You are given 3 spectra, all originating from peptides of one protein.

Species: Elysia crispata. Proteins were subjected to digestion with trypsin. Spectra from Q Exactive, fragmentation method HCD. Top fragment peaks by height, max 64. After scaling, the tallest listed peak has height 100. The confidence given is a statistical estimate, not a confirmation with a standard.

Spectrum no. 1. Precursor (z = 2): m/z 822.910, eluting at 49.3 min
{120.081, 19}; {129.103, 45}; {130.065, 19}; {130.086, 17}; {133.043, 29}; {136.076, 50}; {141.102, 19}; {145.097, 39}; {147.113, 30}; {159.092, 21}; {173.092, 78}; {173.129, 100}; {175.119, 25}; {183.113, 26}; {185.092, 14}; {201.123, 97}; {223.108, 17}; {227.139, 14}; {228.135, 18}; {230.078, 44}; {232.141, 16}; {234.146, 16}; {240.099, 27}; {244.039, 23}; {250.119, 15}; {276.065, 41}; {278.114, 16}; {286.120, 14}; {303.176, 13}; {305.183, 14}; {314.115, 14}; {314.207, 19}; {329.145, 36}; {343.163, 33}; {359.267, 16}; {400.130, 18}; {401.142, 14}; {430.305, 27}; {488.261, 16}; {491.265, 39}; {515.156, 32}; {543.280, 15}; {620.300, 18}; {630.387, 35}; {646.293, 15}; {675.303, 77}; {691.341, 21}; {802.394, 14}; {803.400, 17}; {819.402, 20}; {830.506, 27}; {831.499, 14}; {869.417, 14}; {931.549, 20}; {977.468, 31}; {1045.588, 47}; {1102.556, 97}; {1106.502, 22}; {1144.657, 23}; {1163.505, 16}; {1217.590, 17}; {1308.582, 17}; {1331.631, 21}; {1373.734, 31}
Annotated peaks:
- y1, 147.113
- y2, 234.146
- y3, 305.183
- y4, 491.265
- y5, 620.300
- y6, 691.341
- y7, 819.402
- y10, 1102.556
- y11, 1217.590
- y12, 1331.631
- b2, 201.123
- b3, 314.207
- b5, 543.280
- y1-H2O, 129.103
- y1-NH3, 130.086
- b2-H2O, 183.113
- a2, 173.129
- QAE internal, 329.145
- IND internal, 343.163
- immonium W, 159.092
Candidate sequences:
* SLINDPSVQAEWASK | 0.90

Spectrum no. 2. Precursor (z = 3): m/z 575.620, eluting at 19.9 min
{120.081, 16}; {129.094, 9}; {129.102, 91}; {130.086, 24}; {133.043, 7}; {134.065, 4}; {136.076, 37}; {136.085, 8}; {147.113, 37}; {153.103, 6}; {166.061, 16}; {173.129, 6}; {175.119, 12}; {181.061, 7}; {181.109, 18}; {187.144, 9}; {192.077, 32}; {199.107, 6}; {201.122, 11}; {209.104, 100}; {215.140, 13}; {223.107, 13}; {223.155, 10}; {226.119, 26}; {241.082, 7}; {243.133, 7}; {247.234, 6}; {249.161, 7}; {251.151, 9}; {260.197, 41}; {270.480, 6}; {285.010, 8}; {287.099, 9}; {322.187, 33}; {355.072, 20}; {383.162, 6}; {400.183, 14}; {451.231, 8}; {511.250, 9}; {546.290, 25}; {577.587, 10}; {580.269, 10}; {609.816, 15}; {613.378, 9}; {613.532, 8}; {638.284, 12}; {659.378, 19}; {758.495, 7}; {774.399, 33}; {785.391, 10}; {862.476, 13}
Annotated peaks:
- y1, 147.113
- y2, 260.197
- y5, 546.290
- y6, 659.378
- y7, 774.399
- b2, 209.104
- b3, 322.187
- b4, 451.231
- b4^2, 226.119
- b5, 580.269
- y1-H2O, 129.102
- y1-NH3, 130.086
- a2, 181.109
- LE-CO internal, 215.140
- HL-CO internal, 223.155
- LE internal, 243.133
- HL internal, 251.151
- GND internal, 287.099
- DLGN internal, 400.183
Candidate sequences:
* AHLEEENKDLGNDLK | 0.99

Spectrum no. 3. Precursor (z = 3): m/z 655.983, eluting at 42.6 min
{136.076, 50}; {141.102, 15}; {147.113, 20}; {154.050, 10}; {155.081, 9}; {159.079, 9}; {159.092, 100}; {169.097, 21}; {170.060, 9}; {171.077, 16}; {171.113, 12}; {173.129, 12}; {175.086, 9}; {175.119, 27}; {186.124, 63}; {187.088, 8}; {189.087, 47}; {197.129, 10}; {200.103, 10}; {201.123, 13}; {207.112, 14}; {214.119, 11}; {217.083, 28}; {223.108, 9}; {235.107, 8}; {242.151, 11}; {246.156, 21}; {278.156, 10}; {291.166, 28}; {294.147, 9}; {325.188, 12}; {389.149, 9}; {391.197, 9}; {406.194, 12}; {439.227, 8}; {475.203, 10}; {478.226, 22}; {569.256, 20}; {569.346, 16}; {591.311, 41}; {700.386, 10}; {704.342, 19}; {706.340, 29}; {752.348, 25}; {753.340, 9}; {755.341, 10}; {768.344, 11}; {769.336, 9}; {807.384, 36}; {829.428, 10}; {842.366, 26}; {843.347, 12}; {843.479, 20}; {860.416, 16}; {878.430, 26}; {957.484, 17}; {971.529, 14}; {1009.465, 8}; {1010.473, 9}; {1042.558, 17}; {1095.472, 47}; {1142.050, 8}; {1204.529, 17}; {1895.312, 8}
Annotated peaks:
- y1, 175.119
- y3, 391.197
- y4, 478.226
- y5, 591.311
- y6, 706.340
- y7, 807.384
- y8, 878.430
- y9, 1009.465
- y10^2, 569.256
- b5, 569.346
- b6, 700.386
- b7, 829.428
- b8, 957.484
- y8-H2O, 860.416
- QME internal, 389.149
- y9+i, 1010.473
Candidate sequences:
* KAQLQMEQMATDLSSER | 0.99

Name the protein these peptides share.
Myosin heavy chain (RRG08_049307, A0AAE1E8I6).